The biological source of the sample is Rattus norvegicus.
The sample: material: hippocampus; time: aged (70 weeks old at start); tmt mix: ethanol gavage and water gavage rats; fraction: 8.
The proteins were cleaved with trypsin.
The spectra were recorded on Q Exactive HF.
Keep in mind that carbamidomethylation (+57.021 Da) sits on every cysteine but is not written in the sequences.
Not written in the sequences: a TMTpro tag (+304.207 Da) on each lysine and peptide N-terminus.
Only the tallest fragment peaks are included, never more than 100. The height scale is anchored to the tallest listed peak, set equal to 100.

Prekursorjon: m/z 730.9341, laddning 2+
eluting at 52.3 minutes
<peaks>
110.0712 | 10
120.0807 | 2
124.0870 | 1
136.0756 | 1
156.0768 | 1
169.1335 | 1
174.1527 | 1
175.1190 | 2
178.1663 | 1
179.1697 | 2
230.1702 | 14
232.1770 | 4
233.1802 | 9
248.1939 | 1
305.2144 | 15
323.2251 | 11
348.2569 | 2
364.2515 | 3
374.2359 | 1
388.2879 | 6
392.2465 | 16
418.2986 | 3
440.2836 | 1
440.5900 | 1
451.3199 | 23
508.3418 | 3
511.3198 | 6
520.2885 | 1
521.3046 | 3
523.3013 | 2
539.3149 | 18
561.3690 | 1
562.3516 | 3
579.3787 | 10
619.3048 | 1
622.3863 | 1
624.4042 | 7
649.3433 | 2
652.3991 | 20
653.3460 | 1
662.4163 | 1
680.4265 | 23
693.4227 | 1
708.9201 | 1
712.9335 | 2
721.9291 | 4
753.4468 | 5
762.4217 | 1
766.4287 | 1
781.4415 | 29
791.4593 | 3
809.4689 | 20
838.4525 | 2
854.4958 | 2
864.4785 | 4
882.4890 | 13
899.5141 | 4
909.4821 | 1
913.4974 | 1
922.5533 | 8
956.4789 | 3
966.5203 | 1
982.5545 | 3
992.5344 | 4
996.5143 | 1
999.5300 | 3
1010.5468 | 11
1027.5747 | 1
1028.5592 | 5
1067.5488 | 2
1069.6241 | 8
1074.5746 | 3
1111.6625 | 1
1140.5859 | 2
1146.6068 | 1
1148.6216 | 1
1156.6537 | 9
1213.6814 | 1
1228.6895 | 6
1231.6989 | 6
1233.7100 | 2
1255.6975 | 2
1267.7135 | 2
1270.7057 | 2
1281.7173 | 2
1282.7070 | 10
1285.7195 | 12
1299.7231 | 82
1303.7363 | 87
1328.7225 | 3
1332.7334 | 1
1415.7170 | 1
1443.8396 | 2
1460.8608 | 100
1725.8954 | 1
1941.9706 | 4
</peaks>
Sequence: SFIETQK (confident, 99%)
Elemental formula: C54[13C]14H111N11[15N]4O19 | Theoretical neutral mass: 1459.8532 Da | Mass error: +0.3 ppm | Bond coverage: 6 of 6 | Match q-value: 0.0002 | Protein: Protein phosphatase 1 regulatory subunit 37 (Ppp1r37, B2RYF1) | Location: 439-445 | Measured neutral mass: 1459.854 Da
Peak labels: F immonium = 120.08, tag ion = 305.21, a(1) = 364.25, b(1) = 392.25, y(1) = 451.32, a(2) = 511.32, b(2)-H2O = 521.30, b(2) = 539.31, y(2)-H2O = 561.37, y(2)-NH3 = 562.35, y(2) = 579.38, a(3) = 624.40, b(3) = 652.40, y(3)-H2O = 662.42, y(3) = 680.43, precursor-H2O++ = 721.93, a(4) = 753.45, b(4) = 781.44, y(4)-H2O = 791.46, y(4) = 809.47, a(5) = 854.50, b(5)-H2O = 864.48, b(5) = 882.49, y(5) = 922.55, a(6) = 982.55, b(6)-H2O = 992.53, b(6) = 1010.55, y(6) = 1069.62, precursor = 1460.86